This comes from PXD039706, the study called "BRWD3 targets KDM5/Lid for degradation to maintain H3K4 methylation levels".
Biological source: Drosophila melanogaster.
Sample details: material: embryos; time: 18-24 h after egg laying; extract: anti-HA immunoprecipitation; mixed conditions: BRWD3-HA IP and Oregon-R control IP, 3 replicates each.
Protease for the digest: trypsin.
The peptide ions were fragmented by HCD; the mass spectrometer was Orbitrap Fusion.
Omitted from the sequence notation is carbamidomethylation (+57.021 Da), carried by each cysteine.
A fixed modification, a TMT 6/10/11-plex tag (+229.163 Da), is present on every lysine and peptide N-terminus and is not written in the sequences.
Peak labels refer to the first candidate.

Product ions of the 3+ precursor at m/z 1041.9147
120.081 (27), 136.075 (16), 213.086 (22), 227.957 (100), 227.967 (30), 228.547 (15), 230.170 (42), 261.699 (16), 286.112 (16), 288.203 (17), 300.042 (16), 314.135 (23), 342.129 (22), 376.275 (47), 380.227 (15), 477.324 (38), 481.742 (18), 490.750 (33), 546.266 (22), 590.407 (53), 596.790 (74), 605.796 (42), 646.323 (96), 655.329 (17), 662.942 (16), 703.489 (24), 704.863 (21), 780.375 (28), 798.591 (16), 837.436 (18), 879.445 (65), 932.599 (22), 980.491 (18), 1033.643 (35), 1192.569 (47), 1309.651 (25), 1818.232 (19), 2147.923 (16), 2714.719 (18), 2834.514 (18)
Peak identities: intact tag at 230.17 | y1 at 376.28 | y2 at 477.32 | y3 at 590.41 | y4 at 703.49 | b5 at 780.38 | b6 at 879.45 | y6 at 932.60 | b7 at 980.49 | y7 at 1033.64 | b9-H2O at 1192.57 | b10 at 1309.65
Best hit: TCTSTVTETVVAAAELVQTQTILTK
Confidence in the match: high
Monoisotopic mass: 3122.7150 Da | Bonds covered: 10 of 24 | Organism: Drosophila melanogaster